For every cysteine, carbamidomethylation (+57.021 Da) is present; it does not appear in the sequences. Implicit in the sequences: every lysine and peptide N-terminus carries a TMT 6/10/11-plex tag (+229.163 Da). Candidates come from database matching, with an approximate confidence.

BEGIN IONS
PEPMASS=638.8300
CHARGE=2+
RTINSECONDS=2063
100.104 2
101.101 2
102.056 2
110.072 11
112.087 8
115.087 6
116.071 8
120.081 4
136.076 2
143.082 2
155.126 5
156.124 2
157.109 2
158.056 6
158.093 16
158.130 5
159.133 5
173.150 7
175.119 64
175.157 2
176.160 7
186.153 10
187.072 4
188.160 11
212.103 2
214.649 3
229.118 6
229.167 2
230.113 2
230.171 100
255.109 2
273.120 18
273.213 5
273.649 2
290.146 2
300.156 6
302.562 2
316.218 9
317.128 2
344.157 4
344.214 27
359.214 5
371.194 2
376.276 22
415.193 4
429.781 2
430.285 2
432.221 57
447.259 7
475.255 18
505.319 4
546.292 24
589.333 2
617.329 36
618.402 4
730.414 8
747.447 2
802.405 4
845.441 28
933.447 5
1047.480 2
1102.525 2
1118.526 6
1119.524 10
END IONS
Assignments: {"175.119": "y1 +R", "290.146": "y2 +D", "432.221": "y4 +AA", "802.405": "y8", "933.447": "y9 +M", "344.214": "b1 +N", "475.255": "b2 +M", "546.292": "b3 +A", "617.329": "b4 +A", "730.414": "b5 +L", "845.441": "b6 +D", "157.109": "y1-H2O", "158.093": "y1-NH3", "273.120": "y2-NH3", "344.157": "y3-NH3", "415.193": "y4-NH3", "316.218": "a1", "447.259": "a2", "589.333": "a4", "115.087": "int AA-CO", "143.082": "int AA", "187.072": "int DA", "229.118": "int LD", "300.156": "int ALD", "371.194": "int AALD", "112.087": "immonium R-NH3", "230.171": "intact tag"}
Suggested sequence: NMAALDAADR (0.99)
Chemical formula: C49[13C]4H90N15[15N]O18S
Calculated monoisotopic mass: 1275.6444 Da
Backbone bonds with an ion: 8 of 9
Protein match: CDP-diacylglycerol--inositol 3-phosphatidyltransferase (Cdipt, Q8VDP6)
Protein positions: 200-209
Species: Mus musculus

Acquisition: The biological material was derived from Mus musculus. Recorded for this sample: material: skeletal muscle. The protease used was trypsin. Analysis was carried out on Q Exactive HF.